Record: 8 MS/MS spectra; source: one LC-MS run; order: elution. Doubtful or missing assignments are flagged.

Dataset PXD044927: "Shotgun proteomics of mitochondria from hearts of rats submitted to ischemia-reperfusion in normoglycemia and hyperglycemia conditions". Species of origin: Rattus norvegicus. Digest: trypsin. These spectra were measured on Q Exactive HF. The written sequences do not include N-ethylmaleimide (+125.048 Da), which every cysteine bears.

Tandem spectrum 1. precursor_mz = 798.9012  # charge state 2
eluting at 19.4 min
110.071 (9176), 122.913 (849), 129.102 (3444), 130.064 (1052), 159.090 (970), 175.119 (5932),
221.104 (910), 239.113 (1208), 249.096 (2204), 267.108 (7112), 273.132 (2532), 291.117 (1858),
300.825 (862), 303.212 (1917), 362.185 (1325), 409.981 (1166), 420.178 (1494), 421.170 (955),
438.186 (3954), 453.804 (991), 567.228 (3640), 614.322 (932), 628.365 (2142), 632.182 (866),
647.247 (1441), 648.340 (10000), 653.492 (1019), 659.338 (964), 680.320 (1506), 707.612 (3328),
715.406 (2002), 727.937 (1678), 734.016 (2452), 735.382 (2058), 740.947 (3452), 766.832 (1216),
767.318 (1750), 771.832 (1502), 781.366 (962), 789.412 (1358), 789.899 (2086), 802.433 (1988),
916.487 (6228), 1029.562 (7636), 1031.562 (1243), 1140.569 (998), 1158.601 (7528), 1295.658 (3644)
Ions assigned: 175.119 is y1 +R; 628.365 is y5; 715.406 is y6 +S; 802.433 is y7 +S; 916.487 is y8 +N; 1029.562 is y9 +I; 1158.601 is y10 +E; 1295.658 is y11 +H; 648.340 is y11^2+; 438.186 is b3 +NWH; 567.228 is b4 +E; 680.320 is b5 +I; 420.178 is b3-H2O; 421.170 is b3-NH3; 273.132 is a2; 789.899 is precursor-NH3^2+; 239.113 is internal HE-CO; 249.096 is internal HE-H2O; 267.108 is internal HE; 110.071 is imm. H; 159.090 is imm. W
Peptide: NWHEINSSPVKER selected as M+1 99%

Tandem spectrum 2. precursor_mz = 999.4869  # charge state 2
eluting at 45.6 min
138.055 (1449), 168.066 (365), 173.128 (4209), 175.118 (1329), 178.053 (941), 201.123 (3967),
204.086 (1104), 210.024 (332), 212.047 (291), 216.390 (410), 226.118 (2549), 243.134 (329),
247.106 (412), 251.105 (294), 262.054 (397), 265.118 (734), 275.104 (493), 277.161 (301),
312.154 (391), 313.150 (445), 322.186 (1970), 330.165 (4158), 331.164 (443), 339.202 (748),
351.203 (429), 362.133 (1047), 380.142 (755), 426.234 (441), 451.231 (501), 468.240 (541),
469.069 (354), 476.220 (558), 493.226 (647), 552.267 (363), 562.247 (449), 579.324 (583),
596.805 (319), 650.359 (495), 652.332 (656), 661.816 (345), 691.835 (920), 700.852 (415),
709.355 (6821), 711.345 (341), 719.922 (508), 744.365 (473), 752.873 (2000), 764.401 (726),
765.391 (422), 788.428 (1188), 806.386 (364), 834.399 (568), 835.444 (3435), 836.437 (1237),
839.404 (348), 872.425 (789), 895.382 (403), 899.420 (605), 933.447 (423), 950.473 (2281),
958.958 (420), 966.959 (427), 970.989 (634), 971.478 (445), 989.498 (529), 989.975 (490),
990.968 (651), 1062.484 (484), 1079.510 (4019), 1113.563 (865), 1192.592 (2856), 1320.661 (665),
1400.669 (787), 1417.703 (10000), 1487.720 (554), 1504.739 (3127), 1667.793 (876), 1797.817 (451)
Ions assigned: 175.118 is y1 +R; 322.186 is y2 +F; 451.231 is y3 +E; 579.324 is y4 +K; 650.359 is y5 +A; 764.401 is y6 +N; 835.444 is y7 +A; 950.473 is y8 +D; 1079.510 is y9 +E; 1192.592 is y10 +L; 596.805 is y10^2+; 1320.661 is y11 +Q; 1417.703 is y12 +P; 709.355 is y12^2+; 1504.739 is y13 +S; 752.873 is y13^2+; 1667.793 is y14 +Y; 834.399 is y14^2+; 201.123 is b2 +SI; 330.165 is b3 +E; 493.226 is b4 +Y; 933.447 is y8-NH3; 1062.484 is y9-NH3; 1400.669 is y12-NH3; 700.852 is y12-NH3^2+; 1487.720 is y13-NH3; 744.365 is y13-NH3^2+; 312.154 is b3-H2O; 562.247 is b5-H2O; 173.128 is a2; 989.975 is precursor-H2O^2+; 226.118 is internal PQ; 243.134 is internal IE; 313.150 is internal SPQ; 339.202 is internal PQL; 362.133 is internal EYS-H2O; 380.142 is internal EYS; 426.234 is internal SPQL
Peptide: SIEYSPQLEDANAKEFR selected as M+1 99%

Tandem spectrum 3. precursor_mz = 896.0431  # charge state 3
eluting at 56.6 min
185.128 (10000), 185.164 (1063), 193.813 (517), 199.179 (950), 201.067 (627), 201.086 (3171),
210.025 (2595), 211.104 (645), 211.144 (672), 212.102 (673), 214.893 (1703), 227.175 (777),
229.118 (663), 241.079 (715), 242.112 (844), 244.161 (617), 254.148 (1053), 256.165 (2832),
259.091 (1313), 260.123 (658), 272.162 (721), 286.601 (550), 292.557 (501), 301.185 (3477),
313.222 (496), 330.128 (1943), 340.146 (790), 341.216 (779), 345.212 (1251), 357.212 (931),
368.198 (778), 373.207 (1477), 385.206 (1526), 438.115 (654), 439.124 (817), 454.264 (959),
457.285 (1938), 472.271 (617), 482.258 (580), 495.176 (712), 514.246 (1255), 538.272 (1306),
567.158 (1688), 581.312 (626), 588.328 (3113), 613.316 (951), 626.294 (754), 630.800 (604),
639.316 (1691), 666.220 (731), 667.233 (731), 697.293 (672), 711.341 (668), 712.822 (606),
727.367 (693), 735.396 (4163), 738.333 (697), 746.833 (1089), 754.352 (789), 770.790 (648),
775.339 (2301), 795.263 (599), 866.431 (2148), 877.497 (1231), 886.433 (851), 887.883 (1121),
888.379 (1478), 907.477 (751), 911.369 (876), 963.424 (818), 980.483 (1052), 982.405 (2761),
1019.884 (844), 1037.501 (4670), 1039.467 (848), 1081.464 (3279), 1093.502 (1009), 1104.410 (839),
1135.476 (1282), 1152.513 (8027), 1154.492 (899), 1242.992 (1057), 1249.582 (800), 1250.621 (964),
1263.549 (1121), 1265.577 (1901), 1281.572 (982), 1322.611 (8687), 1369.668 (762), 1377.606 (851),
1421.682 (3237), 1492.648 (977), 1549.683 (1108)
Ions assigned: 301.185 is y3 +PGK; 457.285 is y4 +R; 588.328 is y5 +M; 735.396 is y6 +F; 368.198 is y6^2+; 866.431 is y7 +M; 980.483 is y8 +N; 1037.501 is y9 +G; 1152.513 is y10 +D; 1281.572 is y11 +E; 1492.648 is y13 +PN; 746.833 is y13^2+; 1549.683 is y14 +G; 775.339 is y14^2+; 185.128 is b2 +AL; 256.165 is b3 +A; 385.206 is b4 +E; 567.158 is b5 +E[Cation:Fe]; 666.220 is b6 +V; 795.263 is b7 +E; 1135.476 is y10-NH3; 1263.549 is y11-H2O; 1377.606 is y12-H2O; 738.333 is y13-NH3^2+; 887.883 is y16-H2O^2+; 888.379 is y16-NH3^2+; 1242.992 is y22-NH3^2+; 357.212 is a4; 201.086 is internal AE; 212.102 is internal PN; 229.118 is internal VE
Peptide: ALAEEVEVQDGPNEDGNMFMRPGK with an iron(III) ion in place of three protons (+52.911 Da) (unlocalised) 90%

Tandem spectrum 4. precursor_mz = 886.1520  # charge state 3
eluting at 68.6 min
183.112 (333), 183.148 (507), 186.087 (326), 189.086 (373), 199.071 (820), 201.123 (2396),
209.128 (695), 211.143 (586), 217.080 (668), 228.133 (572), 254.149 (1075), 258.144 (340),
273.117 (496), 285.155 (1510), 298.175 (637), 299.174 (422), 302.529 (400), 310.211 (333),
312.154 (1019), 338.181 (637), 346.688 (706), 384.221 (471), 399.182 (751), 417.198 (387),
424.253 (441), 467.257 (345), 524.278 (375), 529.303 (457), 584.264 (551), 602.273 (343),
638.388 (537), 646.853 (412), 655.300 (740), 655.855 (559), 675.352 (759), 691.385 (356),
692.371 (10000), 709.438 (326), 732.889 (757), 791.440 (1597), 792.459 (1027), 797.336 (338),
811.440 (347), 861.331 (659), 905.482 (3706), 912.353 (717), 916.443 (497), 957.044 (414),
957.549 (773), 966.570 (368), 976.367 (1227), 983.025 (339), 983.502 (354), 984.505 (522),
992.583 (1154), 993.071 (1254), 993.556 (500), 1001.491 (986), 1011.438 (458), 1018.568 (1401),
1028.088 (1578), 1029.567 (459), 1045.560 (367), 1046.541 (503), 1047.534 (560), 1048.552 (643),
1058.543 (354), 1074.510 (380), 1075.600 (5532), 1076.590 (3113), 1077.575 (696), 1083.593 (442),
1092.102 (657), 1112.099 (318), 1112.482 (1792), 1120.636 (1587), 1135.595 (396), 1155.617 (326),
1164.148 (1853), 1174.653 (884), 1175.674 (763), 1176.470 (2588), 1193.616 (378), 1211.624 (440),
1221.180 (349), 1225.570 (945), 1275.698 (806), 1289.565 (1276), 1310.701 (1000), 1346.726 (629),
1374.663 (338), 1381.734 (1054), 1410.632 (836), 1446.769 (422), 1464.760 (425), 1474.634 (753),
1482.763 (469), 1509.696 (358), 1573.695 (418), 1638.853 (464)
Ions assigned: 338.181 is y2 +RY; 524.278 is y4 +SV; 692.371 is y6 +PA; 346.688 is y6^2+; 791.440 is y7 +V; 905.482 is y8 +N; 1018.568 is y9 +L; 1075.600 is y10 +G; 1174.653 is y11 +V; 1275.698 is y12 +T; 1346.726 is y13 +A; 957.044 is y18^2+; 992.583 is y19^2+ +A; 1028.088 is y20^2+ +A; 1092.102 is y21^2+ +Q; 1120.636 is y22^2+ +G; 1164.148 is y23^2+ +S; 217.080 is b2 +ES; 417.198 is b4 +LS; 602.273 is b6 +GQ; 1001.491 is b10; 1211.624 is b12 +PL; 1310.701 is b13 +V; 655.855 is b13^2+; 1381.734 is b14 +A; 691.385 is b14^2+; 1482.763 is b15 +T; 1638.853 is b17 +VG; 983.025 is b20^2+ +LNV; 675.352 is y6-NH3; 1058.543 is y10-NH3; 529.303 is y10-H2O^2+; 1083.593 is y21-NH3^2+; 1112.099 is y22-NH3^2+; 1155.617 is y23-NH3^2+; 199.071 is b2-H2O; 312.154 is b3-H2O; 399.182 is b4-H2O; 584.264 is b6-H2O; 655.300 is b7-H2O; 983.502 is b10-H2O; 1193.616 is b12-H2O; 646.853 is b13-H2O^2+; 1464.760 is b15-H2O; 732.889 is b15-H2O^2+; 811.440 is b17-NH3^2+; 189.086 is a2; 183.112 is internal SL-H2O; 183.148 is internal PL-CO; 186.087 is internal GQ; 201.123 is internal SL; 211.143 is internal PL; 228.133 is internal LN; 258.144 is internal LSG; 273.117 is internal SGQ; 285.155 is internal GLN; 310.211 is internal PLV; 384.221 is internal VGLN; 424.253 is internal LNVP; 957.549 is y18^2+ iso1
Peptide: ESLSGQAATRPLVATVGLNVPASVRY 99%

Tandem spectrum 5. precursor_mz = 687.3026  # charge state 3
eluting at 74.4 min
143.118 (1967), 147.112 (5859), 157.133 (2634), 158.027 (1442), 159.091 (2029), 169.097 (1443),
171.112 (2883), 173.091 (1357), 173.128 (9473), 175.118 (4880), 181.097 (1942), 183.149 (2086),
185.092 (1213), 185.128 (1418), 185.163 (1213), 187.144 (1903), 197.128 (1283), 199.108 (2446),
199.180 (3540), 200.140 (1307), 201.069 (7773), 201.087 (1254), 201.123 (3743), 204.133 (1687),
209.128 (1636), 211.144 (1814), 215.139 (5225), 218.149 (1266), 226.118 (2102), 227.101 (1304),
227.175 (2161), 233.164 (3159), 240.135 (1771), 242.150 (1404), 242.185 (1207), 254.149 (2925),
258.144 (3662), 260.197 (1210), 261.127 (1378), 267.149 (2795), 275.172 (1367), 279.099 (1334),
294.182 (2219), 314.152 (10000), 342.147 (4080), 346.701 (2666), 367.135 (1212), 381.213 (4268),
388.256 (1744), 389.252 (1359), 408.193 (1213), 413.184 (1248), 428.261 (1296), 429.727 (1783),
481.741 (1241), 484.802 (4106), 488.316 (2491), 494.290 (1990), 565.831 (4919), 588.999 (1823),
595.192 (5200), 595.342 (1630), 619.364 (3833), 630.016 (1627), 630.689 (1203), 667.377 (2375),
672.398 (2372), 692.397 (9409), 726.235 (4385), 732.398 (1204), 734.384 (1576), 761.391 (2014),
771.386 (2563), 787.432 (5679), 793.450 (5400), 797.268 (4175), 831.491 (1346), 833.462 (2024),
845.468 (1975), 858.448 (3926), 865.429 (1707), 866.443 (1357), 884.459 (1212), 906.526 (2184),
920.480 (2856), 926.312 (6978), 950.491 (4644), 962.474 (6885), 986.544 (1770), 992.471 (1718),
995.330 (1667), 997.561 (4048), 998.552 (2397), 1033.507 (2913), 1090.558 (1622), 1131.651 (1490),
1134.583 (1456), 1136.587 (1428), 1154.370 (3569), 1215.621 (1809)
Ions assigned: 147.112 is y1 +K; 218.149 is y2 +A; 381.213 is y3 +Y; 595.342 is y5 +TI; 692.397 is y6 +P; 346.701 is y6^2+; 793.450 is y7 +T; 906.526 is y8 +L; 1134.583 is y9 +C; 367.135 is b3 +HN[Deamidated]N; 595.192 is b4 +C; 726.235 is b5 +M; 797.268 is b6 +A; 926.312 is b7 +E; 1154.370 is b8 +C; 200.140 is y2-H2O; 201.123 is y2-NH3
Peptide: HN[Deamidated]NCMAECLTPTIYAK 60%; or HNN[Deamidated]CMAECLTPTIYAK 35%

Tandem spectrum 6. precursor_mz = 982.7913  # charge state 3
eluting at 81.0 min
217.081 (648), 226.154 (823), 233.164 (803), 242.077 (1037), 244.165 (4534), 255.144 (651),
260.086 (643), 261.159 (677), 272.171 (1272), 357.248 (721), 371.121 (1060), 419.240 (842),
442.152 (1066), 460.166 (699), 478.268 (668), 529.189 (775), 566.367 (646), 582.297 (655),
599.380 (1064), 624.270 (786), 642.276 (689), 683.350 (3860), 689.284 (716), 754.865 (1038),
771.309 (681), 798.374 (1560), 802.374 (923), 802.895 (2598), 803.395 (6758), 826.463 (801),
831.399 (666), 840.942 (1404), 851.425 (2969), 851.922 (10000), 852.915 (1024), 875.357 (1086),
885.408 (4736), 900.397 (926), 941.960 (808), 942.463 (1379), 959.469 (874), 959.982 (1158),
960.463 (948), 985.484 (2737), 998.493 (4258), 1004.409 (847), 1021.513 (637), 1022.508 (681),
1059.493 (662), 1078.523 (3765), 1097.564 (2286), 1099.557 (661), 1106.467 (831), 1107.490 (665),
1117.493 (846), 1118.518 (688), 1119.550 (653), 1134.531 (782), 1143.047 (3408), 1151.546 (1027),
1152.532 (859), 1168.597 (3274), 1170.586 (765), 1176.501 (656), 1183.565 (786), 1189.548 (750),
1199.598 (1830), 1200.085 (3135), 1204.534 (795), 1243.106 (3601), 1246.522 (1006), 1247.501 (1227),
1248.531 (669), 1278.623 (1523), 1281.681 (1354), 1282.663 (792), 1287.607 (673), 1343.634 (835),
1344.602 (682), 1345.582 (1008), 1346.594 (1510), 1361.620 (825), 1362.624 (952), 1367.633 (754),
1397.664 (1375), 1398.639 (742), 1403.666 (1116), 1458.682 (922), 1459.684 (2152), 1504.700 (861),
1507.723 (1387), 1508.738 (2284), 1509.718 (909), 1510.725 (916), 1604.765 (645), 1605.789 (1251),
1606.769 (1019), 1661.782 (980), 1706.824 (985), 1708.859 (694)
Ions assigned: 272.171 is y2 +PR; 419.240 is y3 +F; 582.297 is y4 +Y; 683.350 is y5 +T; 798.374 is y6 +D; 885.408 is y7 +S; 998.493 is y8 +I; 1097.564 is y9 +V; 1168.597 is y10 +A; 1281.681 is y11 +I; 840.942 is y14^2+ +RQD; 941.960 is y16^2+ +SD; 985.484 is y17^2+ +S; 1078.523 is y18^2+ +W; 1143.047 is y19^2+ +E; 1199.598 is y20^2+ +L; 1243.106 is y21^2+ +S; 1278.623 is y22^2+ +A; 260.086 is b3 +DGS; 460.166 is b5 +EA; 255.144 is y2-NH3; 1507.723 is y13-NH3; 1134.531 is y19-NH3^2+; 242.077 is b3-H2O; 371.121 is b4-H2O; 442.152 is b5-H2O; 529.189 is b6-H2O; 642.276 is b7-H2O; 771.309 is b8-H2O; 942.463 is y16^2+ iso1; 1508.738 is y13-NH3 iso1
Peptide: DGSEASLEWSSDRQDIAVISDTYFPR selected as M+2 99%

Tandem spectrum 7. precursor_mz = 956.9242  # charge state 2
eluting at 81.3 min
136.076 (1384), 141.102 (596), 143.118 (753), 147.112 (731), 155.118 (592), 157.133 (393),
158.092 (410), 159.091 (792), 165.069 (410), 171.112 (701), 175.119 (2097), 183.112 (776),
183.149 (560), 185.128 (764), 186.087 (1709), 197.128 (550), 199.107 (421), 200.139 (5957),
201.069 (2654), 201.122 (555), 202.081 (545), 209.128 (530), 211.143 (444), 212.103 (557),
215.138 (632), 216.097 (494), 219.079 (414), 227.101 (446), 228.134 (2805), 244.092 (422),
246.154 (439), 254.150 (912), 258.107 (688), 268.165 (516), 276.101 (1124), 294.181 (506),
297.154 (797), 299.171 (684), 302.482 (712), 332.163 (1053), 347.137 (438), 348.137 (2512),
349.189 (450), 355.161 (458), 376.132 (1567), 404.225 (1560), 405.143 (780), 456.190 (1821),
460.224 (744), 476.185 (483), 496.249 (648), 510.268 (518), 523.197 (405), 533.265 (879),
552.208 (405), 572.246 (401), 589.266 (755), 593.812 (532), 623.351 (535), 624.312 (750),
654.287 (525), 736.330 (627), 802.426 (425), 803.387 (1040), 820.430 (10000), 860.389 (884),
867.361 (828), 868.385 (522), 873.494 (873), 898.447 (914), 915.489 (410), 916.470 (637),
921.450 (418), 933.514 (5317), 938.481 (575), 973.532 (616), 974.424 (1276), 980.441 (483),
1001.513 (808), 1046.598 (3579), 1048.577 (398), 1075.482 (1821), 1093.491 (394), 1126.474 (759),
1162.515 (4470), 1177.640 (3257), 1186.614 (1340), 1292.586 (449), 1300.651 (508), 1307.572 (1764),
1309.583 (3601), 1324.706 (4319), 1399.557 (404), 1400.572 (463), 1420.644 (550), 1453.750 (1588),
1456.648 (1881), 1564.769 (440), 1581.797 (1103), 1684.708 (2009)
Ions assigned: 175.119 is y1 +R; 246.154 is y2 +A; 404.225 is y4 +GT; 533.265 is y5 +E; 860.389 is y7 +CV; 974.424 is y8 +N; 1075.482 is y9 +T; 1162.515 is y10 +S; 1309.583 is y11 +F; 1456.648 is y12 +F; 1684.708 is y13 +C; 228.134 is b2 +NI; 456.190 is b3 +C; 158.092 is y1-NH3; 200.139 is a2; 523.197 is internal CFF
Peptide: NICFFSTNCVEGTAR selected as M+1 99%

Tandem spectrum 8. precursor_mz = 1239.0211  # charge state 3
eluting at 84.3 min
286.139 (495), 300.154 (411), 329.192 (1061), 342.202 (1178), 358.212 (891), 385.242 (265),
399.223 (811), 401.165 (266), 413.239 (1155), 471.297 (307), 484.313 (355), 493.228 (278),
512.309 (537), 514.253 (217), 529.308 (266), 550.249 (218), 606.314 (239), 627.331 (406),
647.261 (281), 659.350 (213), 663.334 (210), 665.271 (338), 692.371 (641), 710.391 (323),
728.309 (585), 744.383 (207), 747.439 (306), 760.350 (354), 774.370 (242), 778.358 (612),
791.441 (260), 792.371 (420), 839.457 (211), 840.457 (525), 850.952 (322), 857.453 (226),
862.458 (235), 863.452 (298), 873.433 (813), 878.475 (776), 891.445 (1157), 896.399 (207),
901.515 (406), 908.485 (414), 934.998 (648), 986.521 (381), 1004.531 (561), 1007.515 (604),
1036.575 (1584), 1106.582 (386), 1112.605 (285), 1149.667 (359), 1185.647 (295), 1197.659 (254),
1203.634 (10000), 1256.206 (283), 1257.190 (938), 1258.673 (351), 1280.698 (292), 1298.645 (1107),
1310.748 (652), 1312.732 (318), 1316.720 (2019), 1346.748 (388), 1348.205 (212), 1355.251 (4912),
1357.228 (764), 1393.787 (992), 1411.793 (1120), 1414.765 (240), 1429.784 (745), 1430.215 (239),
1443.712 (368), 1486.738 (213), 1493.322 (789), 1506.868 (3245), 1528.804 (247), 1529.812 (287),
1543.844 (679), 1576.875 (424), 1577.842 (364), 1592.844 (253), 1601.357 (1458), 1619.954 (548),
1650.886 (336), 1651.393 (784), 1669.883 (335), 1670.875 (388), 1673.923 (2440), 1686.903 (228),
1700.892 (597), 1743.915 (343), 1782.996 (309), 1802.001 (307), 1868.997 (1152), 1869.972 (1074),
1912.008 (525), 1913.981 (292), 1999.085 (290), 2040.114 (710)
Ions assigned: 329.192 is y3 +PGR; 529.308 is y5 +SI; 692.371 is y6 +Y; 791.441 is y7 +V; 878.475 is y8 +S; 1007.515 is y9 +E; 1106.582 is y10 +V; 1203.634 is y11 +P; 1316.720 is y12 +L; 1576.875 is y14 +FL; 1673.923 is y15 +P; 1802.001 is y16 +K; 901.515 is y16^2+; 1257.190 is y22^2+; 1355.251 is y24^2+ +PV; 1411.793 is y25^2+ +I; 1493.322 is y26^2+ +Y; 1543.844 is y27^2+ +T; 1601.357 is y28^2+ +D; 1650.886 is y29^2+ +V; 1743.915 is y31^2+ +DA; 342.202 is b3 +LLD; 413.239 is b4 +A; 512.309 is b5 +V; 627.331 is b6 +D; 891.445 is b8 +TY; 1004.531 is b9 +I; 1669.883 is b15; 1912.008 is b17 +LE; 2040.114 is b18 +K; 1592.844 is b28^2+; 1346.748 is y24-NH3^2+; 873.433 is b8-H2O; 986.521 is b9-H2O; 385.242 is a4; 484.313 is a5; 863.452 is a8; 286.139 is internal DAV; 300.154 is internal LDA; 358.212 is internal PFL; 399.223 is internal LDAV; 401.165 is internal DAVD; 471.297 is internal PFLL; 493.228 is internal DTYI; 1651.393 is y29^2+ iso1; 1670.875 is b15 iso1
Peptide: LLDAVDTYIPVPTRDLEKPFLLPVESVYSIPGR selected as M+2 99%